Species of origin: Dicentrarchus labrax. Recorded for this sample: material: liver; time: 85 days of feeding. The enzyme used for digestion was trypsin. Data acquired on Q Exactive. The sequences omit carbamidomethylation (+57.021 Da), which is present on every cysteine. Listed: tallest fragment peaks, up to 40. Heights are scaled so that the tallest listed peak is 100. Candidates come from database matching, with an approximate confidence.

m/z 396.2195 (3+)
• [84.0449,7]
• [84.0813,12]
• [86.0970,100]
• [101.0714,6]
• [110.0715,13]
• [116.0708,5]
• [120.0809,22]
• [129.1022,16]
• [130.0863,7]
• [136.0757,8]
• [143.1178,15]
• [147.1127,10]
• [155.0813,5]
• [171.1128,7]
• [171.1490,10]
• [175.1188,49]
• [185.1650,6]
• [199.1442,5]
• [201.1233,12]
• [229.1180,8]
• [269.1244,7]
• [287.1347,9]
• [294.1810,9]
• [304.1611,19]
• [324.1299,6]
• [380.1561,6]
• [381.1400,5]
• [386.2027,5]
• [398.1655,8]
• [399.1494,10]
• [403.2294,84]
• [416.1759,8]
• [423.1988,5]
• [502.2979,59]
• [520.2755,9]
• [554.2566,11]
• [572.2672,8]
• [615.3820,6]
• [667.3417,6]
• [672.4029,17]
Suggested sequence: QADTVGLVVER
Confidence: 99%
Modified residues: none
Monoisotopic mass: 1185.6354 Da
Share of listed intensity explained: 75%
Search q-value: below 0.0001
From protein: 3-hydroxyanthranilate 3,4-dioxygenase (HAAO, A0A8C4GEC1)
Observed mass: 1185.637 Da
Stretches of unproven order: Q1-T4
Interpreted peaks: 86.0970 [Imm-L/I]; 403.2294 [y3]; 502.2979 [y4]; 175.1188 [y1]; 304.1611 [y2]; 672.4029 [y6]; 143.1178 [internal GL-CO]; 201.1233 [internal TV]; 554.2566 [b6-H2O]; 171.1490 [internal VV-CO]; 399.1494 [b4-NH3]; 287.1347 [a3]; 398.1655 [b4-H2O]; 572.2672 [b6]; 229.1180 [internal VE]; 416.1759 [b4]; 171.1128 [internal GL]; 84.0449 [Imm-E-H2O]; 615.3820 [y5]; 667.3417 [b7-H2O]; 101.0714 [a1]; 386.2027 [y3-NH3]; 199.1442 [internal VV]